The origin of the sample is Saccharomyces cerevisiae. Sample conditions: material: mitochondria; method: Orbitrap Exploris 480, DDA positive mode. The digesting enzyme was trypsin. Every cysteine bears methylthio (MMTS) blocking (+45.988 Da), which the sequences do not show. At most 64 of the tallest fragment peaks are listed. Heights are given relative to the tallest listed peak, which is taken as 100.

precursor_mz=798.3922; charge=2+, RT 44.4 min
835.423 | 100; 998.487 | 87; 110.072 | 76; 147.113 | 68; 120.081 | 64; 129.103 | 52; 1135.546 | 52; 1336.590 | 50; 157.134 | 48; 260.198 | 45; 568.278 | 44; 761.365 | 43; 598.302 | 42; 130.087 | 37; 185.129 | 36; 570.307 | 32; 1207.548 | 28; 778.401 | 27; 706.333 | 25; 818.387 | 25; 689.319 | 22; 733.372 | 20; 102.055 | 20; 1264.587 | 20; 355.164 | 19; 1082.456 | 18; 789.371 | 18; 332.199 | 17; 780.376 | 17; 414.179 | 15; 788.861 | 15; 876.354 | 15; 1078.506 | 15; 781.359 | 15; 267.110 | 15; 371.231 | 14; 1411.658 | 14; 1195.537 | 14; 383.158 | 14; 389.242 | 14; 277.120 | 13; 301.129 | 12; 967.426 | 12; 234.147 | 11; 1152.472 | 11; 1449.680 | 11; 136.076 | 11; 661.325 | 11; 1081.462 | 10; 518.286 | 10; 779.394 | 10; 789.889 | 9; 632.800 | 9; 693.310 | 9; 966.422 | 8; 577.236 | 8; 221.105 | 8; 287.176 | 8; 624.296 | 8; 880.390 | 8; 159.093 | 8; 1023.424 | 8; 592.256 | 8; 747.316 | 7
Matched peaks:
* 102.055 = Imm-E
* 110.072 = Imm-H
* 120.081 = Imm-F
* 129.103 = y1-H2O
* 130.087 = y1-NH3
* 136.076 = Imm-Y
* 147.113 = y1
* 157.134 = a2
* 185.129 = b2
* 260.198 = y2
* 267.110 = int EH
* 277.120 = int FE
* 301.129 = int HY
* 332.199 = b3
* 371.231 = y3-H2O
* 389.242 = y3
* 414.179 = int FEH
* 518.286 = y4
* 568.278 = y9^2
* 570.307 = a5
* 598.302 = b5
* 632.800 = y10^2
* 706.333 = y11^2
* 733.372 = a6
* 761.365 = b6
* 778.401 = y6
* 818.387 = b7
* 835.423 = y7
* 998.487 = y8
* 1078.506 = b9
* 1135.546 = y9
* 1207.548 = b10
* 1264.587 = y10
* 1336.590 = b11
* 1411.658 = y11
* 1449.680 = b12
Suggested sequence: ALFEHYGPYEELK
Estimated probability: 0.99
Modifications: none
Backbone bonds with an ion: 10 of 12
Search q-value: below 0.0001
Taxon: Saccharomyces cerevisiae
Stretches of unproven order: A1-L2, P8-Y9